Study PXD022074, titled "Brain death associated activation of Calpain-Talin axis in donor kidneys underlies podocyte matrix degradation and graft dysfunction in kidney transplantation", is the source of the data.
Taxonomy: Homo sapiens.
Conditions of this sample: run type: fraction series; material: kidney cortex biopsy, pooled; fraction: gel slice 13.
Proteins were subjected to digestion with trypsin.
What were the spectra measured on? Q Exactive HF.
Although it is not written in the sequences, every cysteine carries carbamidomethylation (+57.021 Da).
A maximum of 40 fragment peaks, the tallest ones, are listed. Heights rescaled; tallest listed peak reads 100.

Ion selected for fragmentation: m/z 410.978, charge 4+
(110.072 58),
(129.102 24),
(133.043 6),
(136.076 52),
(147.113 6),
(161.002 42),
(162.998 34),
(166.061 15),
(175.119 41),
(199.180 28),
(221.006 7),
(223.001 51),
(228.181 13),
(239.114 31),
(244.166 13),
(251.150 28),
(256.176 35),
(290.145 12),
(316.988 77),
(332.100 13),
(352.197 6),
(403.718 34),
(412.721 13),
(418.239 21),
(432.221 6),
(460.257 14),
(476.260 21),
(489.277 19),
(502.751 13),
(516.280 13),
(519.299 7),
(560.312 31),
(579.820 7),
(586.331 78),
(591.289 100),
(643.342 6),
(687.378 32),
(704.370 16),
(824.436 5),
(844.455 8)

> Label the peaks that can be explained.
175.119 = y1 | 290.145 = y2 | 418.239 = y3 | 489.277 = y4 | 586.331 = y5 | 687.378 = y6 | 824.436 = y7 | 412.721 = y7++ | 256.176 = b2 | 476.260 = b4 | 591.289 = b5 | 704.370 = b6 | 403.718 = y7-H2O++ | 460.257 = y8-H2O++ | 228.181 = a2 | 239.114 = internal HT | 251.150 = internal IH | 352.197 = internal IHT | 110.072 = Imm-H | 136.076 = Imm-Y

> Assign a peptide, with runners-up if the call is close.
RVYGDIIHTPAKDR
Posterior probability: 99%
Next best: nothing close

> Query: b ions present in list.
b2, b4, b5 and b6.

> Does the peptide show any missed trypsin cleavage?
Count: 2. Location: after R1 and K12.